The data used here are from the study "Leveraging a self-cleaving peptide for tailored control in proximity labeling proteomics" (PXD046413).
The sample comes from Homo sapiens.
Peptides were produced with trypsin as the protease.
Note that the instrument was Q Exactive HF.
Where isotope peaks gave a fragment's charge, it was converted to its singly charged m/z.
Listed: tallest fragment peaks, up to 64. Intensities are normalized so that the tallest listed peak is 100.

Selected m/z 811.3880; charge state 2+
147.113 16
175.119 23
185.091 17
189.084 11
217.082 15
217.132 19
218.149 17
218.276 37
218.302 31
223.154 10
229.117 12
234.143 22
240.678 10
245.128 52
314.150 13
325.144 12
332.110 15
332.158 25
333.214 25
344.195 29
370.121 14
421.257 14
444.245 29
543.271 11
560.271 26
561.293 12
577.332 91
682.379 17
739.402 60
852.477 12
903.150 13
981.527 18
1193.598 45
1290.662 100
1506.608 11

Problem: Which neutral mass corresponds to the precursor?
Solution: Neutral mass = 2 × (m/z − 1.00728) = 1620.761 Da.

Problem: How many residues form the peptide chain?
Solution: Its length is 15 residues.

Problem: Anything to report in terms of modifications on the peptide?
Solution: No.

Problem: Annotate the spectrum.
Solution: 175.119 is y1, 189.084 is a2, 217.082 is b2, 332.110 is b3, 682.379 is y6, 739.402 is y7, 852.477 is y8, 981.527 is y9, 1193.598 is y11, 1290.662 is y12

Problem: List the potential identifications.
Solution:
#1 SEDPPDELGPPLAER, 0.99

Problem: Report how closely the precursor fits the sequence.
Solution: The m/z calculates to 811.3888, so the error is -1.0 ppm.

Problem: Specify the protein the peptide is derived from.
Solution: GrpE protein homolog 2, mitochondrial (GRPEL2, Q8TAA5), residues 46 to 60.

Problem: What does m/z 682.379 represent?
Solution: For m/z 682.379, the assignment is y6: the last 6 residues (PPLAER), charge 1+.